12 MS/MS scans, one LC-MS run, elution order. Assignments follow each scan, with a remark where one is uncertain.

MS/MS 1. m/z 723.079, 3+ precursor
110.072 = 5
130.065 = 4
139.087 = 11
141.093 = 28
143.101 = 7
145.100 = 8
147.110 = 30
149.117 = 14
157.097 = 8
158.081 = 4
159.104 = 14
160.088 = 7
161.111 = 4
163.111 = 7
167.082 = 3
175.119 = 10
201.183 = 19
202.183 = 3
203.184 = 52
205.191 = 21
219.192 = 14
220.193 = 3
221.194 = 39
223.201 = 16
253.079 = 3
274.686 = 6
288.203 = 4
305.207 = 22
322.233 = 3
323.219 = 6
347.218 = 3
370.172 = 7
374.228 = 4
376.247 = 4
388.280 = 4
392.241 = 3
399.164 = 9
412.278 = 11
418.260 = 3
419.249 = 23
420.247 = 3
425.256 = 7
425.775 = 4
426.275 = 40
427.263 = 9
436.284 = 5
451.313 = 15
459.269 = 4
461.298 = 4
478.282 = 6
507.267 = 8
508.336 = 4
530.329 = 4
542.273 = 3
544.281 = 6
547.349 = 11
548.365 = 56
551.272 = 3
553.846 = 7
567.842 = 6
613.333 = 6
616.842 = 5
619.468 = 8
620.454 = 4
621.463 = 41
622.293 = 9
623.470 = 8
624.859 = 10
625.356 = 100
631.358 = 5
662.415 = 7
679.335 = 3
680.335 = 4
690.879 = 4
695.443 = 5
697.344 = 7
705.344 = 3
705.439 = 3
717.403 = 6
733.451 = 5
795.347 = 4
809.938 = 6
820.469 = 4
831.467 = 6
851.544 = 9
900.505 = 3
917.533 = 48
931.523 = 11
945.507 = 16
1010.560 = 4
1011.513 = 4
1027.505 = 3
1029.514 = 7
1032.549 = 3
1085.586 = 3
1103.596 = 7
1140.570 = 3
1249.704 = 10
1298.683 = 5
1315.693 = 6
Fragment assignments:
451.313 → y1+ +K[+304.2054]
548.365 → y2+ +P
274.686 → y2++
662.415 → y3+ +N
733.451 → y4+ +A
820.469 → y5+ +S
917.533 → y6+ +P
459.269 → y6++
1032.549 → y7+ +D
1315.693 → y9+ +PW
419.249 → b1+ +[+304.2054]-N
851.544 → b2+ +K[+304.2054]
426.275 → b2++
567.842 → b4++ +PW
1249.704 → b5+ +D
625.356 → b5++
717.403 → b7++ +PS
809.938 → b9++ +AN
900.505 → y6-NH3+
1298.683 → y9-NH3+
616.842 → b5-NH3++
370.172 → int. PSAN
399.164 → int. PWD
Putative IDs:
* [+304.2054]-NK[+304.2054]PWDPSANPK[+304.2054] picked at isotope +1 | 90%
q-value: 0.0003

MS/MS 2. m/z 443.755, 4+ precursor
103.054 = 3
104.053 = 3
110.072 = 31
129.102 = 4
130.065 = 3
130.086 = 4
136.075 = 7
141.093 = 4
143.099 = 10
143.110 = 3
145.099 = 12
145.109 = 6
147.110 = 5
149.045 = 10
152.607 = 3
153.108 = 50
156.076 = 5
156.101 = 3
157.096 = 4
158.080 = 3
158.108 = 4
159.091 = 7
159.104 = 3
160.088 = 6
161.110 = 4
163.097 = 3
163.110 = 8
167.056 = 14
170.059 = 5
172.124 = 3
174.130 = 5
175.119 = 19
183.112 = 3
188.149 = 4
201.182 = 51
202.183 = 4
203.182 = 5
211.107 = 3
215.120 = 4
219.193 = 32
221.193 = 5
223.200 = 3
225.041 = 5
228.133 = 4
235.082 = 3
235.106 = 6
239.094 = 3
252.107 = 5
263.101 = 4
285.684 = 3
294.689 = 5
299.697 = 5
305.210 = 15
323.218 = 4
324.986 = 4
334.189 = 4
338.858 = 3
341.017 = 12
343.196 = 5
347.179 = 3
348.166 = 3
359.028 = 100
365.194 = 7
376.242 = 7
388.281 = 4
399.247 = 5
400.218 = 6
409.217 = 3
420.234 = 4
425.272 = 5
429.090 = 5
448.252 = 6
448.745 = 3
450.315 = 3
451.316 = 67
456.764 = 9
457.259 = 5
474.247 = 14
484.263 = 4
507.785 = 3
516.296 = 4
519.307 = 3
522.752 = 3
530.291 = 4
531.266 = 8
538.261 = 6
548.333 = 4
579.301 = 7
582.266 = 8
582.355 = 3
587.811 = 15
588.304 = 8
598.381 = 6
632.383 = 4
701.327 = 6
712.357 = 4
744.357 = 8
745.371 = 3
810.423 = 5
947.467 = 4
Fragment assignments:
451.316 → y1+ +K[+304.2054]
598.381 → y2+ +F
299.697 → y2++
228.133 → b2+ +LN
365.194 → b3+ +H
399.247 → b4++ +K[+304.2054]
456.764 → b5++ +D
530.291 → b6++ +F
587.811 → b7++ +D
211.107 → b2-NH3+
347.179 → b3-H2O+
348.166 → b3-NH3+
448.252 → b5-NH3++
579.301 → b7-NH3++
810.423 → int. K[+304.2054]DFD
110.072 → imm(H)
305.210 → tag ion
Putative IDs:
* LNHK[+304.2054]DFDFK[+304.2054] | 99%
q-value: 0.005

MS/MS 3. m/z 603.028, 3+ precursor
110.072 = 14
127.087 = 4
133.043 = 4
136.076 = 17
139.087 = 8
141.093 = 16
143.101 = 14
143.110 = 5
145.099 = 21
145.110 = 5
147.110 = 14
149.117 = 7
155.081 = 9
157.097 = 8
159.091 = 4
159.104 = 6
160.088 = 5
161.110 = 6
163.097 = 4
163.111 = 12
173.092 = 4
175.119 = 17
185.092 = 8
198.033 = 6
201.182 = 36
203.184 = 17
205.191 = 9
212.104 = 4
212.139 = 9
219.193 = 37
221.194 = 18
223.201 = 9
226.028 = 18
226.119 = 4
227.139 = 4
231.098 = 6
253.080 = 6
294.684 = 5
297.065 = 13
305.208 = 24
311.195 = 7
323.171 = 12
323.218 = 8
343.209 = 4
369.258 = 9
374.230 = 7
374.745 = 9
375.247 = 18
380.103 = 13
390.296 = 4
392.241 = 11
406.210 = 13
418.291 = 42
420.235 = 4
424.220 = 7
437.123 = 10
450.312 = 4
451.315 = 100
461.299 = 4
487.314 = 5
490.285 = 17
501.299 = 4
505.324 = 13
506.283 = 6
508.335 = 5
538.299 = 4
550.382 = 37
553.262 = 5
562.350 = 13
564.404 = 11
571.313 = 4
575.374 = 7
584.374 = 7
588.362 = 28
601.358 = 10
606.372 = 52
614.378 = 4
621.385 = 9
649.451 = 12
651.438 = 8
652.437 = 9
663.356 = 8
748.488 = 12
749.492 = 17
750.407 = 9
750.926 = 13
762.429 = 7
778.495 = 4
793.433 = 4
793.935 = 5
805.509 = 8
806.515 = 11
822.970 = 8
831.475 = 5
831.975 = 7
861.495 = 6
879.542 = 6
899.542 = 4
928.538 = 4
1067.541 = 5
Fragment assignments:
451.315 → y1+ +K[+304.2054]
550.382 → y2+ +V
649.451 → y3+ +V
778.495 → y4+ +E
879.542 → y5+ +T
601.358 → y8++ +PPQ
392.241 → b1+ +[+304.2054]-S
505.324 → b2+ +L
606.372 → b3+ +T
928.538 → b6+ +PPQ
487.314 → b2-H2O+
588.362 → b3-H2O+
323.171 → int. PPQ
424.220 → int. TPPQ
Putative IDs:
* [+304.2054]-SLTPPQTEVVK[+304.2054] | 99%
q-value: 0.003
Cleavage: one end was not made by the enzyme

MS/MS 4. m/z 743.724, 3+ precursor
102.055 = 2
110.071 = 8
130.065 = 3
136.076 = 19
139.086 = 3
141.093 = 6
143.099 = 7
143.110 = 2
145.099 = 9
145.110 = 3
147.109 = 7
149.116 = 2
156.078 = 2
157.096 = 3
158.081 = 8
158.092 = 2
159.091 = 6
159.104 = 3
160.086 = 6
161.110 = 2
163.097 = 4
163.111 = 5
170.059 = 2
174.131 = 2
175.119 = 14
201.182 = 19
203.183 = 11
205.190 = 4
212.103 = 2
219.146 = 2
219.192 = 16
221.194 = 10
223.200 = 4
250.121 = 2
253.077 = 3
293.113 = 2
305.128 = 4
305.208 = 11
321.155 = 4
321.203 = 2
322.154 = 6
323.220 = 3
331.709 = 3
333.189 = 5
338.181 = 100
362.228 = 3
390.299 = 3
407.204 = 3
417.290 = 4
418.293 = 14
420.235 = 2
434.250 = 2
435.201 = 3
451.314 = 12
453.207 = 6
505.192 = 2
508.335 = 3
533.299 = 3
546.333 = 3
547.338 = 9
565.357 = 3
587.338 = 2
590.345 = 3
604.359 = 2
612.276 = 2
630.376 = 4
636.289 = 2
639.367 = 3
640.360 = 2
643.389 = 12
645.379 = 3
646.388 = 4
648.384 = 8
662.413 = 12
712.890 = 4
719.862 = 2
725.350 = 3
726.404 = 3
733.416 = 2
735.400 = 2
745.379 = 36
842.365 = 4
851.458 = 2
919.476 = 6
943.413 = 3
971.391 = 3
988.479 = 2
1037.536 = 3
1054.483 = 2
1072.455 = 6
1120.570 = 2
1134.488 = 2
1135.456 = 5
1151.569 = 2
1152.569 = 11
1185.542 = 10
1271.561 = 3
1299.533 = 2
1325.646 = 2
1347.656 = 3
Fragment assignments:
451.314 → y1+ +K[+304.2054]
565.357 → y2+ +N
662.413 → y3+ +P
331.709 → y3++
362.228 → b1+ +[+304.2054]-G
533.299 → b3+ +GN
646.388 → b4+ +I
733.416 → b5+ +S
919.476 → b7+ +GE
1325.646 → b10+ +YEN
645.379 → y3-NH3+
102.055 → imm(E)
136.076 → imm(Y)
Putative IDs:
* [+304.2054]-GGNISGEYENLEPNK[+304.2054] | 80%

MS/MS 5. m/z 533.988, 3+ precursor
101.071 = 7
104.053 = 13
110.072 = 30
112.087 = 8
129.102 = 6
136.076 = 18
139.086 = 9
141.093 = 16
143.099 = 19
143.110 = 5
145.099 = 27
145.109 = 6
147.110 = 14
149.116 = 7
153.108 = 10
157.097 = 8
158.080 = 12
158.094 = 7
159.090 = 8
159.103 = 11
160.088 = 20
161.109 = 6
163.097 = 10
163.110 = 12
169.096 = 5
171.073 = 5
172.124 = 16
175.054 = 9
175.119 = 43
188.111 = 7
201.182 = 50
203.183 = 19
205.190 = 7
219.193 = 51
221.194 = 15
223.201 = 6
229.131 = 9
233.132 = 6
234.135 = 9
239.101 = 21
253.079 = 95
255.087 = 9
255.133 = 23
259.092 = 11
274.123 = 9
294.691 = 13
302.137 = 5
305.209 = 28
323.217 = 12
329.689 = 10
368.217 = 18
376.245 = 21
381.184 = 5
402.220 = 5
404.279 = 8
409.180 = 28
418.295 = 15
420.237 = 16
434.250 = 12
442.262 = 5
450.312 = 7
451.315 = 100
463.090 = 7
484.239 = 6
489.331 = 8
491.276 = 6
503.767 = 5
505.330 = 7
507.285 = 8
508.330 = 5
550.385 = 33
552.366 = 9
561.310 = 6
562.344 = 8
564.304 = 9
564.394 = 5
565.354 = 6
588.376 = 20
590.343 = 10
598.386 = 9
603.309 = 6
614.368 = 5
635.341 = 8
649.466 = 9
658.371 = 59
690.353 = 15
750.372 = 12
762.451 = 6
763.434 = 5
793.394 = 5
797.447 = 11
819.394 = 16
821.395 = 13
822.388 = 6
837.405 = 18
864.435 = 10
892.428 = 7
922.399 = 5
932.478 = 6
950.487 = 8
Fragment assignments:
451.315 → y1+ +K[+304.2054]
550.385 → y2+ +V
649.466 → y3+ +V
376.245 → b1+ +[+304.2054]-A
507.285 → b2+ +M
564.304 → b3+ +G
635.341 → b4+ +A
750.372 → b5+ +D
837.405 → b6+ +S
950.487 → b7+ +L
819.394 → b6-H2O+
932.478 → b7-H2O+
104.053 → imm(M)
305.209 → tag ion
Putative IDs:
* [+304.2054]-AMGADSLVVK[+304.2054] picked at isotope +1 | 99%
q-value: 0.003

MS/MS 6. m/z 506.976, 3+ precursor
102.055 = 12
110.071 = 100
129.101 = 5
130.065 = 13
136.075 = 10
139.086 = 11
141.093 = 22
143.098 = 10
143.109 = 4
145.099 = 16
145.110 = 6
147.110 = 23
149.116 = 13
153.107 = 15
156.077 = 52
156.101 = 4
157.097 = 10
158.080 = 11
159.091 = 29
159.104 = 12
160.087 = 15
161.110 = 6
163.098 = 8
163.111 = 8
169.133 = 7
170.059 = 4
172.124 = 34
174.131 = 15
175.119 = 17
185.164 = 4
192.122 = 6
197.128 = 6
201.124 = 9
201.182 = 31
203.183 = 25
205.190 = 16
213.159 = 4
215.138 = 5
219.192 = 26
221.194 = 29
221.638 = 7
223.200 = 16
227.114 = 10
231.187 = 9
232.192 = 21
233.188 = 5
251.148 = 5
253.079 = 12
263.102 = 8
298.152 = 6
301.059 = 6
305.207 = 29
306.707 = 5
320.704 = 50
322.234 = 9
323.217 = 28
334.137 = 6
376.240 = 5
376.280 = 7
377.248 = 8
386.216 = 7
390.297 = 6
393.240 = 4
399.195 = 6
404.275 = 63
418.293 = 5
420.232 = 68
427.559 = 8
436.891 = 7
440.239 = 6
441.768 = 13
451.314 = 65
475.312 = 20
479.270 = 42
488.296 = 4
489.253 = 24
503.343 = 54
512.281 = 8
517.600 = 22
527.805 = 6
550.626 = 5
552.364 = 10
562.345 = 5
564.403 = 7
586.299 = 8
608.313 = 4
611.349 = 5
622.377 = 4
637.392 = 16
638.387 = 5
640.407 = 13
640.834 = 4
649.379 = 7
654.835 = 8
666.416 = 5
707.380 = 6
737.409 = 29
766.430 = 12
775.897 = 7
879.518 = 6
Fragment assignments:
451.314 → y1+ +K[+304.2054]
637.392 → y2+ +W
766.430 → y3+ +E
879.518 → y4+ +L
404.275 → b1+ +[+304.2054]-V
503.343 → b2+ +V
640.407 → b3+ +H
320.704 → b3++
377.248 → b4++ +L
441.768 → b5++ +E
376.280 → a1+
102.055 → imm(E)
110.071 → imm(H)
159.091 → imm(W)
305.207 → tag ion
Putative IDs:
* [+304.2054]-VVHLEWK[+304.2054] | 99%
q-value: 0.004
Cleavage: one end was not made by the enzyme

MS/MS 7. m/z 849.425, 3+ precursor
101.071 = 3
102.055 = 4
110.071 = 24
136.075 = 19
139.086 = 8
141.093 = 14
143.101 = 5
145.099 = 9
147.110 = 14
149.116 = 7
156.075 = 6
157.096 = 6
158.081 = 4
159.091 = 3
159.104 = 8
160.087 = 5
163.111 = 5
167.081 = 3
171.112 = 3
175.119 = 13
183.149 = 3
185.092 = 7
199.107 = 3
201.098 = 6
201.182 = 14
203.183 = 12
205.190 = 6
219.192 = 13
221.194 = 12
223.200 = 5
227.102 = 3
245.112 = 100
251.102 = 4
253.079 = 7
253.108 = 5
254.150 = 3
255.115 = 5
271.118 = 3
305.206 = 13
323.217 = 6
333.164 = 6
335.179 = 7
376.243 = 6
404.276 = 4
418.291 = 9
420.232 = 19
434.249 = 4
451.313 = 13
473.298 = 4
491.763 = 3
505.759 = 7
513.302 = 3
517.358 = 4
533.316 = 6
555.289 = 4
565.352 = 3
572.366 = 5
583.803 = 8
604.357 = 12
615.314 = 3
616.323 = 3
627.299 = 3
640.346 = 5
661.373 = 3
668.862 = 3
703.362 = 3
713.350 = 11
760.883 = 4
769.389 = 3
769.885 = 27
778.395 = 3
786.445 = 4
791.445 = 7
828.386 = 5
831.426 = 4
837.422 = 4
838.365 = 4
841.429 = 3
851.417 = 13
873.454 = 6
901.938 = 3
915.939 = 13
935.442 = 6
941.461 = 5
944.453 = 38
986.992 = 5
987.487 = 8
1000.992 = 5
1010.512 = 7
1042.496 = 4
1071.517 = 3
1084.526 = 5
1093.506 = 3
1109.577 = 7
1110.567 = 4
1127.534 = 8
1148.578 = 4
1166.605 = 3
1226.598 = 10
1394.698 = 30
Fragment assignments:
245.112 → y2+ +PE
420.232 → b1+ +[+304.2054]-D
533.316 → b2+ +I
604.357 → b3+ +A
661.373 → b4+ +G
873.454 → b6+ +PD
1010.512 → b7+ +H
505.759 → b7++
1109.577 → b8+ +V
555.289 → b8++
1166.605 → b9+ +G
583.803 → b9++
640.346 → b10++ +L
668.862 → b11++ +G
769.885 → b13++ +SD
851.417 → b14++ +Y
915.939 → b15++ +E
944.453 → b16++ +G
1000.992 → b17++ +I
227.102 → y2-H2O+
828.386 → y16-H2O++
1148.578 → b9-H2O+
703.362 → b12-H2O++
760.883 → b13-H2O++
935.442 → b16-H2O++
1042.496 → b18-H2O++
157.096 → int. VG
171.112 → int. GL
102.055 → imm(E)
110.071 → imm(H)
136.075 → imm(Y)
Putative IDs:
* [+304.2054]-DIAGPDHVGLGSDYEGITTVPE | 99%
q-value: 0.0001
Cleavage: one end was not made by the enzyme

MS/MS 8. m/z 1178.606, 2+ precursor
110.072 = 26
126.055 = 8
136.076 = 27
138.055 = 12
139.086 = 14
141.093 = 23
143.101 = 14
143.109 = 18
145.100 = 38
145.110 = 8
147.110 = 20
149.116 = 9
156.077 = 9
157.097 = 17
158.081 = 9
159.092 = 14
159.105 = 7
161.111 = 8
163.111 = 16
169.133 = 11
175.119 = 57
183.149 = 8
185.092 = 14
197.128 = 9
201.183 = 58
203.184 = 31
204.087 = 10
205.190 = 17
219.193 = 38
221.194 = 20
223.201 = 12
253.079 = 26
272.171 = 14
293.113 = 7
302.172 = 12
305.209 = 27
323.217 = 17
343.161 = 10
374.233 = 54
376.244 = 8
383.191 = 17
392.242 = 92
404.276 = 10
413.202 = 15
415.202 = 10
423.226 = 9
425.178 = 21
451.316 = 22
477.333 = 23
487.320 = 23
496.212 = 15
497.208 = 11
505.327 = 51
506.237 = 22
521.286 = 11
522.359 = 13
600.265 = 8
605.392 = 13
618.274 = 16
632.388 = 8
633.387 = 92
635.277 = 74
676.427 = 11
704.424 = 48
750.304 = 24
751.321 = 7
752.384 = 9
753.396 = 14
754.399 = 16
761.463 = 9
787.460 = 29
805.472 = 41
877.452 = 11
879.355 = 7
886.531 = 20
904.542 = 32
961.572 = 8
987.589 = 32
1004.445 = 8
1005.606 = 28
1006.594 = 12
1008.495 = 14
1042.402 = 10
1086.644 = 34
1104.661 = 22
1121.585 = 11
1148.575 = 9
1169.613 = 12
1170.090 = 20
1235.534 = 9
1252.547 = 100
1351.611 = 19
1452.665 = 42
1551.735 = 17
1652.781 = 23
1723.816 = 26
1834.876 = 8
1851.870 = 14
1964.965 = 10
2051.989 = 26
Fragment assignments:
175.119 → y1+ +R
506.237 → y3+ +W[+15.9949]E
635.277 → y4+ +E
750.304 → y5+ +D
879.355 → y6+ +E
1042.402 → y7+ +Y
1252.547 → y9+ +PL
1351.611 → y10+ +V
1452.665 → y11+ +T
1551.735 → y12+ +V
1652.781 → y13+ +T
1723.816 → y14+ +A
1851.870 → y15+ +Q
1964.965 → y16+ +L
392.242 → b1+ +[+304.2054]-S
505.327 → b2+ +L
633.387 → b3+ +Q
704.424 → b4+ +A
805.472 → b5+ +T
904.542 → b6+ +V
1104.661 → b8+ +TV
1235.534 → y9-NH3+
618.274 → y9-NH3++
487.320 → b2-H2O+
787.460 → b5-H2O+
886.531 → b6-H2O+
987.589 → b7-H2O+
1086.644 → b8-H2O+
477.333 → a2+
605.392 → a3+
676.427 → a4+
1169.613 → precursor-H2O++
1170.090 → precursor-NH3++
169.133 → int. VP-CO
197.128 → int. VP
293.113 → int. YE
302.172 → int. TVT
136.076 → imm(Y)
159.092 → imm(W)
Putative IDs:
* [+304.2054]-SLQATVTVPLYEDEW[+15.9949]ER | 75%

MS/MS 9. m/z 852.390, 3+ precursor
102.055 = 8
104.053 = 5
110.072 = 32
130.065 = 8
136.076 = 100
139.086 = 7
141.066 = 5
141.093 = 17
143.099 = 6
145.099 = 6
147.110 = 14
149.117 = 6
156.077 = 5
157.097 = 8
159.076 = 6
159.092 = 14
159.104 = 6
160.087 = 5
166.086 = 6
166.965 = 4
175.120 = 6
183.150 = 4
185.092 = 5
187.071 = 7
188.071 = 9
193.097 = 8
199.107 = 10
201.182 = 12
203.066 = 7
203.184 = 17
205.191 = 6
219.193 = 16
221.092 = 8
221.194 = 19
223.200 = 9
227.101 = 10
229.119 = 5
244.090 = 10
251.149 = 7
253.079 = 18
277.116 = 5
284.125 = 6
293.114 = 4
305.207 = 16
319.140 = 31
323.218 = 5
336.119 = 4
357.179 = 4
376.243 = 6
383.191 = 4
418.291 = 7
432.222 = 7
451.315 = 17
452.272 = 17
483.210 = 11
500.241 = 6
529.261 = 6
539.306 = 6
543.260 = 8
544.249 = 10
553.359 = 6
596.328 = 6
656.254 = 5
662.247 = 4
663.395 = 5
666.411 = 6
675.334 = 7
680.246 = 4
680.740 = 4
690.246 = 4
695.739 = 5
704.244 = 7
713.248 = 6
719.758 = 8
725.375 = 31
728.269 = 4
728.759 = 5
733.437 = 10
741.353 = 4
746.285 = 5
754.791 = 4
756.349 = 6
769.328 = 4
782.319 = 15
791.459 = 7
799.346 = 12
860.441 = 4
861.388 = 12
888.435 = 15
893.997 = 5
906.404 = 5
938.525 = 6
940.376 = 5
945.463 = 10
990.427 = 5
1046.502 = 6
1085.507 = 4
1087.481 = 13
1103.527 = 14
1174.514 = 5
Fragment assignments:
319.140 → y2+ +HY
432.222 → y3+ +L
675.334 → y5+ +GW
861.388 → y7+ +GE
990.427 → y8+ +E
1087.481 → y9+ +P
544.249 → y9++
1174.514 → y10+ +S
539.306 → b2+ +[+304.2054]-FS
596.328 → b3+ +G
725.375 → b4+ +E
888.435 → b5+ +Y
945.463 → b6+ +G
1046.502 → b7+ +T
1103.527 → b8+ +G
1085.507 → b8-H2O+
860.441 → a5+
244.090 → int. GEG
284.125 → int. PEG
336.119 → int. GYD
102.055 → imm(E)
110.072 → imm(H)
136.076 → imm(Y)
159.092 → imm(W)
Putative IDs:
* [+304.2054]-FSGEYGTGYDSPEGEGWLHY | 90%
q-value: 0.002
Cleavage: one end was not made by the enzyme

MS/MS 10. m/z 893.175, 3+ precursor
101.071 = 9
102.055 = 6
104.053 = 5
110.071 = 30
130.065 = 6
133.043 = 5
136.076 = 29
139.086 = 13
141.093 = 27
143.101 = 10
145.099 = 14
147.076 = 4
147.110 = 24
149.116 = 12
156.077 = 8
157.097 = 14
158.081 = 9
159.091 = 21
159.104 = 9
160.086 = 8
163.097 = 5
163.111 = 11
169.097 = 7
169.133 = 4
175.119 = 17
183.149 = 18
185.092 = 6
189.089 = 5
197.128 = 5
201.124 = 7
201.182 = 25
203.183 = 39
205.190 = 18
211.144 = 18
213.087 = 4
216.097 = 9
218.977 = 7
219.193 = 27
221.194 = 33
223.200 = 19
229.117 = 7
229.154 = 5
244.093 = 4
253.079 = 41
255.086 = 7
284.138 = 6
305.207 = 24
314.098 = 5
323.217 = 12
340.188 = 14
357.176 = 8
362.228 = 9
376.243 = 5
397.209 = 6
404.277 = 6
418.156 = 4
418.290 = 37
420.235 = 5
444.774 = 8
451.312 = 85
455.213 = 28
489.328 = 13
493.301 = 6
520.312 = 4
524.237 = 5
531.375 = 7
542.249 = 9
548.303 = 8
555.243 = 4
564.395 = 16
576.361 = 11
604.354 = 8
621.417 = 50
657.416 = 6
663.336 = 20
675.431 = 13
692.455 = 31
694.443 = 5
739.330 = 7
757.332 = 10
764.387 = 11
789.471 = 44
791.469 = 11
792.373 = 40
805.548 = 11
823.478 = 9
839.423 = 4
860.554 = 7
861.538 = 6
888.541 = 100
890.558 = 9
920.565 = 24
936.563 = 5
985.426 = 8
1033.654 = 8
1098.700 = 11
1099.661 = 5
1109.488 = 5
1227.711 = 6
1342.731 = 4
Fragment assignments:
451.312 → y1+ +K[+304.2054]
564.395 → y2+ +I
621.417 → y3+ +G
692.455 → y4+ +A
805.548 → y5+ +L
920.565 → y6+ +D
1033.654 → y7+ +I
418.290 → b1+ +[+304.2054]-L
489.328 → b2+ +A
576.361 → b3+ +S
675.431 → b4+ +V
789.471 → b5+ +N
888.541 → b6+ +V
1227.711 → b9+ +PIE
1342.731 → b10+ +D
657.416 → b4-H2O+
357.176 → int. QID
418.156 → int. DSSQ
455.213 → int. PIED
101.071 → imm(Q)
102.055 → imm(E)
Putative IDs:
* [+304.2054]-LASVNVPIEDSSQIDLAGIK[+304.2054] | 99%
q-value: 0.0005
Cleavage: one end was not made by the enzyme

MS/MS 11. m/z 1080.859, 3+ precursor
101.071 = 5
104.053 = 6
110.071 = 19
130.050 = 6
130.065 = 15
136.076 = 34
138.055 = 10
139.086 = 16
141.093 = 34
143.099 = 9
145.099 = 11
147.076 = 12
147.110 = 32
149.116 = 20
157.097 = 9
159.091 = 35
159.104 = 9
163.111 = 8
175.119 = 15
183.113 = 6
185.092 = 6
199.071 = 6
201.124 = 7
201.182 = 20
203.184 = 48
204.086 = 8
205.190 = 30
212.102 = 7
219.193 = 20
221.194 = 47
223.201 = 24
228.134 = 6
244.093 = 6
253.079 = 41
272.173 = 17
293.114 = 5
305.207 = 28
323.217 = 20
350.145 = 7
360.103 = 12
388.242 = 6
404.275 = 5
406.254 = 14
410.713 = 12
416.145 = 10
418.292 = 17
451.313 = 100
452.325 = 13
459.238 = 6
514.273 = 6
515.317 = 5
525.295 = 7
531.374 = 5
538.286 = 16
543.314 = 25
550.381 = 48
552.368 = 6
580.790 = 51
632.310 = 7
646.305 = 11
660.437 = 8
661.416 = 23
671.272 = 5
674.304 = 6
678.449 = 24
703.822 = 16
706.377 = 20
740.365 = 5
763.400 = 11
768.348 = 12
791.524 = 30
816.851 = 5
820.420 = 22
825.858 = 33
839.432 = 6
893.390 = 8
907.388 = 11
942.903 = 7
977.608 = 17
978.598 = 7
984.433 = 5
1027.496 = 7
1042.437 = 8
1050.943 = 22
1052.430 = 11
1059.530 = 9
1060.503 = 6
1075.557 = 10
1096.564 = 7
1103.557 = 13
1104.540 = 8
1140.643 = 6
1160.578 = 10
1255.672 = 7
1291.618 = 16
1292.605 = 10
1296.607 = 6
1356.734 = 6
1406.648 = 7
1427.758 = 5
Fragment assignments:
451.313 → y1+ +K[+304.2054]
550.381 → y2+ +V
678.449 → y3+ +Q
791.524 → y4+ +L
977.608 → y5+ +W
1140.643 → y6+ +Y
1255.672 → y7+ +D
1356.734 → y8+ +T
1427.758 → y9+ +A
406.254 → b1+ +[+304.2054]-T
543.314 → b2+ +H
706.377 → b3+ +Y
763.400 → b4+ +G
820.420 → b5+ +G
410.713 → b5++
459.238 → b6++ +P
1103.557 → b7+ +W
1160.578 → b8+ +G
580.790 → b8++
1291.618 → b9+ +M
646.305 → b9++
1406.648 → b10+ +N[+0.9840]
703.822 → b10++
768.348 → b11++ +E
825.858 → b12++ +D
907.388 → b13++ +Y
942.903 → b14++ +A
1050.943 → b16++ +TD
661.416 → y3-NH3+
1060.503 → y15-H2O++
525.295 → b2-H2O+
816.851 → b12-H2O++
984.433 → b15-H2O++
1042.437 → b16-NH3++
515.317 → a2+
1075.557 → a7+
212.102 → int. GGP
228.134 → int. QV
350.145 → int. YW
360.103 → int. N[+0.9840]ED
101.071 → imm(Q)
104.053 → imm(M)
110.071 → imm(H)
136.076 → imm(Y)
159.091 → imm(W)
Putative IDs:
* [+304.2054]-THYGGPWGMN[+0.9840]EDYATDYWLQVK[+304.2054] | 99%
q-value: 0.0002

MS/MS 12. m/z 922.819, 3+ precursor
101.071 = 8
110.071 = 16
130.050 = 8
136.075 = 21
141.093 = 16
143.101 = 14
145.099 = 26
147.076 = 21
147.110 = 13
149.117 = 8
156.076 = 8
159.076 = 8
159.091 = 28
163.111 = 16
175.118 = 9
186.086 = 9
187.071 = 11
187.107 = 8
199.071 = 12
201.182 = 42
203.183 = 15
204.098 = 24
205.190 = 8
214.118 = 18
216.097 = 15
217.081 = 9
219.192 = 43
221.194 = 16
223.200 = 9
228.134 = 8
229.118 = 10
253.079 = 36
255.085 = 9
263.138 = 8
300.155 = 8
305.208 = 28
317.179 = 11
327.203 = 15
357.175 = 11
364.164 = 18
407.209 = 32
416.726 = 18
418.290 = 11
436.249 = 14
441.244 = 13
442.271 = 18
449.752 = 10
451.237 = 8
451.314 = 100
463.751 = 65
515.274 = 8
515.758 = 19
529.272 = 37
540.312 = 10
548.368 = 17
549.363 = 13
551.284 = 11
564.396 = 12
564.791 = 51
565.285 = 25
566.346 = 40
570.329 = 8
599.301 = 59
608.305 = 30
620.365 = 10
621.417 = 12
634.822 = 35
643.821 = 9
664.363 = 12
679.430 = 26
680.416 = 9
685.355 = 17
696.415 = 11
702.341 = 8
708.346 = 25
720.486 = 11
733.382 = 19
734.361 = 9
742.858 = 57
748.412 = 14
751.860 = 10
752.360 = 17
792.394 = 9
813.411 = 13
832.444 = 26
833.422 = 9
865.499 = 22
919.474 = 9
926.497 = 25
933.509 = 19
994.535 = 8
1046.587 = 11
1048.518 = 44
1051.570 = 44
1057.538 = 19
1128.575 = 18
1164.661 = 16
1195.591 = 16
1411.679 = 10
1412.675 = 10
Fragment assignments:
451.314 → y1+ +K[+304.2054]
566.346 → y2+ +D
679.430 → y3+ +L
865.499 → y4+ +W
994.535 → y5+ +E
1051.570 → y6+ +G
1164.661 → y7+ +L
442.271 → b1+ +[+304.2054]-H
570.329 → b2+ +Q
685.355 → b3+ +D
813.411 → b4+ +Q
407.209 → b4++
926.497 → b5+ +L
463.751 → b5++
1057.538 → b6+ +M
529.272 → b6++
1128.575 → b7+ +A
564.791 → b7++
608.305 → b8++ +S
643.821 → b9++ +A
708.346 → b10++ +E
751.860 → b11++ +S
599.301 → b8-H2O++
634.822 → b9-H2O++
742.858 → b11-H2O++
792.394 → b12-H2O++
159.076 → int. AS
187.071 → int. GE
187.107 → int. SV
199.071 → int. ES-H2O
217.081 → int. ES
229.118 → int. LD
300.155 → int. LGE
357.175 → int. DQL
101.071 → imm(Q)
110.071 → imm(H)
159.091 → imm(W)
752.360 → b11++ isotope
Putative IDs:
* [+304.2054]-HQDQLMASAESVLGEWLDK[+304.2054] picked at isotope +1 | 99%
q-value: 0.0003

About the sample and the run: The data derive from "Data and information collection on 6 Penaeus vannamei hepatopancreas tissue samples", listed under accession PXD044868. Derived from Penaeus vannamei. Shrimp (Penaeus vannamei) were injected with dsRNA against interferon regulatory factor (PvIRF) or control EGFP dsRNA, then infected with white spot syndrome virus 12 h later. Hepatopancreas was collected 12 h after infection, pooled into three subgroups per group, and profiled by iTRAQ quantitative proteomics. Sample conditions: material: hepatopancreas; treatment: white spot syndrome virus infection; time: 12 h post infection. Digest: trypsin. What were the spectra measured on? Q Exactive HF.